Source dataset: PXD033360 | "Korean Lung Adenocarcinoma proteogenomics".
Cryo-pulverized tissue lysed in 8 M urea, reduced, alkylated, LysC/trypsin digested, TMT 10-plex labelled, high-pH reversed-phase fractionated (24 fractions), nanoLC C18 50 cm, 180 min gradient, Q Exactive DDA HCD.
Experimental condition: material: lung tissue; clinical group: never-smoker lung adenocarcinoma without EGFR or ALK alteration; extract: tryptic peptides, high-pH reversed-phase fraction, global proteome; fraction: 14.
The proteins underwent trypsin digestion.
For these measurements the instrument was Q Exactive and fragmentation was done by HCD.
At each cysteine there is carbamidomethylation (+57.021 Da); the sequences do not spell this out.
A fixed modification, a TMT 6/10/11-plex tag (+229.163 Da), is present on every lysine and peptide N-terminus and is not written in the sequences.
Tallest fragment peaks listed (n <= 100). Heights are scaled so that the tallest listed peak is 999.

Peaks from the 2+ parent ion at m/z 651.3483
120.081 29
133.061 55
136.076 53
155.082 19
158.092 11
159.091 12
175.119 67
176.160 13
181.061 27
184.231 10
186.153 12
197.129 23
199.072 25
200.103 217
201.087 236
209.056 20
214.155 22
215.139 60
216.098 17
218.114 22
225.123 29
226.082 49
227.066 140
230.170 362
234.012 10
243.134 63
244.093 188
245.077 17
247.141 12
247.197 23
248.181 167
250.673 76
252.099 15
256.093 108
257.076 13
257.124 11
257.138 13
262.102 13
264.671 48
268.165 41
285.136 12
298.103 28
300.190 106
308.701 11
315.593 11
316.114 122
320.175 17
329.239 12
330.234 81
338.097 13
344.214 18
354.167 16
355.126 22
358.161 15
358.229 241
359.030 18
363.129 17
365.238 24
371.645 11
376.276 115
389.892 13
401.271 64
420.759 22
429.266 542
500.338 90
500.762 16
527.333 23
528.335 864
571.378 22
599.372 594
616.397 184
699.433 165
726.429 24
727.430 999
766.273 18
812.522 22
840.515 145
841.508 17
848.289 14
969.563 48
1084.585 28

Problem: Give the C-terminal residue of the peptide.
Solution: A (alanine).

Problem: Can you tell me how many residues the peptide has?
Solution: 10 amino acid residues.

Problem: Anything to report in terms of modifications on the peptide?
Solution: No.

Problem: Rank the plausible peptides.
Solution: QAVAQLEDQA, 99%

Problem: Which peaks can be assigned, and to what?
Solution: [(218.114, "y2"), (358.229, "b1"), (429.266, "b2"), (528.335, "b3"), (599.372, "b4"), (727.430, "b5"), (840.515, "b6"), (969.563, "b7"), (1084.585, "b8"), (200.103, "y2-H2O"), (201.087, "y2-NH3"), (316.114, "y3-NH3"), (330.234, "a1"), (401.271, "a2"), (500.338, "a3"), (571.378, "a4"), (699.433, "a5"), (812.522, "a6"), (215.139, "internal LE-CO"), (216.098, "internal DQ-CO"), (225.123, "internal LE-H2O"), (227.066, "internal ED-H2O"), (243.134, "internal LE"), (244.093, "internal DQ"), (245.077, "internal ED"), (358.161, "internal LED"), (230.170, "intact tag")]

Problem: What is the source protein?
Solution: Selenocysteine lyase (SCLY, Q96I15), residues 436 to 445.

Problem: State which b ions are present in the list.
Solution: b1, b2, b3, b4, b5, b6, b7 and b8.

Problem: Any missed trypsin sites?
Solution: No site was missed.